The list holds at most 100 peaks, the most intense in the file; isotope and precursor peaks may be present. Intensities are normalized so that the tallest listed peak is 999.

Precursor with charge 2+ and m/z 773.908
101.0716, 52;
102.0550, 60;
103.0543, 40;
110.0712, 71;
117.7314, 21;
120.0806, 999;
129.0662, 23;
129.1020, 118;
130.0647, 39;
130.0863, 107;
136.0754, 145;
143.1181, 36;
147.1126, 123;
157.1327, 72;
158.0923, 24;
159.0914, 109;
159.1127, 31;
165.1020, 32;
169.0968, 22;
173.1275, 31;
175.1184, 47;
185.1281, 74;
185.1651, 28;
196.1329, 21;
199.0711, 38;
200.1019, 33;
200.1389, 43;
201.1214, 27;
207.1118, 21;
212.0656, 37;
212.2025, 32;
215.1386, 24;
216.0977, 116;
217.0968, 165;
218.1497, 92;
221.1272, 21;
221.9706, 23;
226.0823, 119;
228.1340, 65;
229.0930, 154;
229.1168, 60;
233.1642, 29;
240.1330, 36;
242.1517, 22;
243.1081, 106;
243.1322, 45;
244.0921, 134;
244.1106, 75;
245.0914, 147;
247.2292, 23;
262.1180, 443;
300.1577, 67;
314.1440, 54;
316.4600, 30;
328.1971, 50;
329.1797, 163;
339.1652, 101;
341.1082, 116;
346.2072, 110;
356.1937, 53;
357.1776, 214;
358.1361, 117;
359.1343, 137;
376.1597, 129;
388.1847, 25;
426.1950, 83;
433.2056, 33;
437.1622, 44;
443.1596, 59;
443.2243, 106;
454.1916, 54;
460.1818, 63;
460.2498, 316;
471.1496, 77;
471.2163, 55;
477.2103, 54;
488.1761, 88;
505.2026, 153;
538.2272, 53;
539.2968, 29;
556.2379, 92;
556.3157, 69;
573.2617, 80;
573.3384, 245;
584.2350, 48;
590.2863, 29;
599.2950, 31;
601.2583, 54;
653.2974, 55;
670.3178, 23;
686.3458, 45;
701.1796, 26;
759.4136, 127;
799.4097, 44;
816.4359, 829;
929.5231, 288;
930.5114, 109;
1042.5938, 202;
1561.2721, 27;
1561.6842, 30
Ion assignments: 101.0716 imm. Q, 102.0550 imm. E, 120.0806 imm. F, 129.1020 y1-H2O, 130.0863 y1-NH3, 147.1126 y1, 159.0914 imm. W, 200.1019 int(QA), 200.1389 y2-H2O, 201.1214 y2-NH3, 215.1386 int(EL-CO), 216.0977 int(NE-CO), 218.1497 y2, 226.0823 int(NE-H2O), 228.1340 int(LN), 229.0930 int(NN), 243.1081 int(NQ), 243.1322 int(EL), 244.0921 int(NE), 245.0914 b2-NH3, 262.1180 b2, 314.1440 int(NQA), 328.1971 y3-H2O, 329.1797 y3-NH3, 339.1652 int(NEL-H2O), 346.2072 y3, 356.1937 int(LNQ), 357.1776 int(NEL), 358.1361 int(NNE), 359.1343 b3-NH3, 376.1597 b3, 443.2243 y4-NH3, 460.2498 y4, 471.2163 int(NNEL), 477.2103 a4, 488.1761 b4-NH3, 505.2026 b4, 573.3384 y5, 601.2583 b5-NH3, 759.4136 y6, 799.4097 y7-NH3, 816.4359 y7, 929.5231 y8, 1042.5938 y9
Rank 1: FNNELIGWLNQAK (prob. 0.99)
Theoretical neutral mass: 1545.7940 Da
Share of listed intensity explained: 71%
Bonds covered: 11 of 12

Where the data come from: Digestion of the proteins employed trypsin. Measurements were performed with Q Exactive as the instrument. Peaks come from MaxQuant's processed lists, in which most multiply charged fragments are given as 1+.